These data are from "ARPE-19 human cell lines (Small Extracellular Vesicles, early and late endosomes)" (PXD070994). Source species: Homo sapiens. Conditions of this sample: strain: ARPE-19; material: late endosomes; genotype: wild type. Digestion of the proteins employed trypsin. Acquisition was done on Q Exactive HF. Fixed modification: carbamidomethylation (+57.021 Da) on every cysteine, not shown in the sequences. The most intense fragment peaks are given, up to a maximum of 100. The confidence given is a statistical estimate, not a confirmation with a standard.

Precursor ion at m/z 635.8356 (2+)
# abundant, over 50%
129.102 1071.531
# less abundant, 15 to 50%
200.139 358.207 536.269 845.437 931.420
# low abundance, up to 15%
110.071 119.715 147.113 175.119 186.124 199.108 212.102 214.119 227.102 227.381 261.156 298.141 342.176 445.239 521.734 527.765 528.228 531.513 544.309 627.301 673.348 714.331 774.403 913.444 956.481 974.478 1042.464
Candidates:
1. AKPEATEVSPNK (99%)
Modifications: none | Molecular formula: C54H91N15O20 | Monoisotopic mass: 1269.6565 Da | Matched intensity: 84% | Cleavages seen: 10 of 11 | Protein's organism: Homo sapiens
Marked peaks:
129.102  y1-H2O
1071.531  y10
536.269  y10²⁺
845.437  y8
358.207  y3
200.139  b2
974.478  y9
445.239  y4
227.102  internal PE
199.108  internal PE-CO
298.141  internal PEA
774.403  y7
627.301  internal PEATEV
261.156  y2
147.113  y1
673.348  y6
544.309  y5
528.228  internal PEATE
212.102  internal PN